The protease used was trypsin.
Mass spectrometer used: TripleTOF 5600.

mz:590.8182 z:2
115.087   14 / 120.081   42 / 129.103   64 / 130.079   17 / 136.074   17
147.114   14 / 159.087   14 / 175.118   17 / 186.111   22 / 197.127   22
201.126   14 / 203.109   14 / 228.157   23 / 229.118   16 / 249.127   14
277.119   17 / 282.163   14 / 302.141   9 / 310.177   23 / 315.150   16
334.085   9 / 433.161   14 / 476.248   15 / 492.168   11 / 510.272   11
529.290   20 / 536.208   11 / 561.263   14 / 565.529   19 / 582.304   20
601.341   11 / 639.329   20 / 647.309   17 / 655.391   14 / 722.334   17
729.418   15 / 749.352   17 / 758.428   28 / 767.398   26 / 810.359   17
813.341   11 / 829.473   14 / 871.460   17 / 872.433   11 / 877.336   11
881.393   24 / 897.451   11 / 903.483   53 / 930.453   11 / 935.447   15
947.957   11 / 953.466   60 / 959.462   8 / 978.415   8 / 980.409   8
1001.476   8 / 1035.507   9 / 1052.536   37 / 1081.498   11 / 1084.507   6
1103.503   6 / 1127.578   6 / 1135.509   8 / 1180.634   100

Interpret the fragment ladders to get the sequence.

The 2+ precursor at m/z 590.8182 corresponds to a neutral mass of 1179.622 Da.

y series (read from the C-terminus; start 19.018, water plus a proton):
y1 147.114: +128.096 = K
y2 310.177: +163.063 = Y
y? 639.329: +329.152 = a gap (residues unknown)
y? 767.398: +128.069 = Q
y? 953.466: +186.068 = W
y? 1052.536: +99.070 = V
Subtract the last y ion from the whole peptide (MH+): 128.09 = K

b series, N-terminal residue first, counted from a proton (1.007):
b? 655.391: +654.384 = a gap (residues unknown)
b? 871.460: +216.069 = possibly D + T, or E + S
Taking water and the last b ion from MH+ leaves 291.16 = possibly K + Y

b 655.391 plus y 639.329 differs from the neutral mass plus two protons by 113.08 = L/I

Reading, N- to C-terminus: KVWQL(216.069 Da)YK (unresolved stretches are given as masses). Mass does not tell L from I, so L stands for either.

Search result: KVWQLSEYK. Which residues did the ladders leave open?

216.069 Da is SE, whose residues add up to 216.075.
Total: 1179.629 Da calculated, 1179.622 Da from the precursor.

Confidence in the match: highly likely, 90%
What each peak is: parent at 1180.634, y1-H2O at 129.103, y7 at 953.466, y8 at 1052.536, y6 at 767.398, y2 at 310.177, parent-NH3++ at 582.304, y5 at 639.329, imm(Y) at 136.074, b7 at 871.460, y7-H2O at 935.447, b5 at 655.391, y1 at 147.114, y8-NH3 at 1035.507